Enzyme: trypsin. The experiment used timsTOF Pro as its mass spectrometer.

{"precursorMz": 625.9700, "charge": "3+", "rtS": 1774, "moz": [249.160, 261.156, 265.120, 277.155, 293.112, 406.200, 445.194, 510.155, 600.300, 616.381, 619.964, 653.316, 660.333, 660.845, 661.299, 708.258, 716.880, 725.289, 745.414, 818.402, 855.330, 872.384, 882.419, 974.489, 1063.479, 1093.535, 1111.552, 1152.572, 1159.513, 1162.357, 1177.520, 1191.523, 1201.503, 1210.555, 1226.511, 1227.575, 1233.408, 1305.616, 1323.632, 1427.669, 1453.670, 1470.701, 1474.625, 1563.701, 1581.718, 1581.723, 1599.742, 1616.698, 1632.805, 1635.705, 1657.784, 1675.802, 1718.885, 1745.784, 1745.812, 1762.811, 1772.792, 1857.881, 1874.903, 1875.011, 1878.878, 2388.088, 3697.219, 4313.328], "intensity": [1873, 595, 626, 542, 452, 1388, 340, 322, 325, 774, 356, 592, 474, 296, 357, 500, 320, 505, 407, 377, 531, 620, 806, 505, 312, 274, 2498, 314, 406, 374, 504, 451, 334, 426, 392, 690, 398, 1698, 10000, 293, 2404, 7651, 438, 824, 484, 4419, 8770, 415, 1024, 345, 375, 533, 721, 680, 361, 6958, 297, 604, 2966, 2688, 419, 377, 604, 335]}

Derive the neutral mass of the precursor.
Subtract 1.00728 from the m/z and multiply the result by 3: 1874.888 Da.

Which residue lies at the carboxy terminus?
Lysine [K].

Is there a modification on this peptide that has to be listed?
No, there is none to report.

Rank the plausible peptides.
{"LYEFPDHNDENKLNK": 0.99}

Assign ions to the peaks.
a2+ 249.160, y2+ 261.156, YE-CO internal 265.120, b2+ 277.155, YE internal 293.112, b3+ 406.200, y5+ 616.381, precursor-H2O+++ 619.964, y11-H2O++ 653.316, PDHNDE internal 708.258, y6+ 745.414, y8+ 974.489, y9-H2O+ 1093.535, y9+ 1111.552, y11-H2O+ 1305.616, y11+ 1323.632, y12-NH3+ 1453.670, y12+ 1470.701, y13-H2O+ 1581.723, y13+ 1599.742, y14-NH3+ 1745.784, y14+ 1762.811

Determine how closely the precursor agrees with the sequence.
Calculation gives m/z 625.9672, hence an error of +4.4 ppm.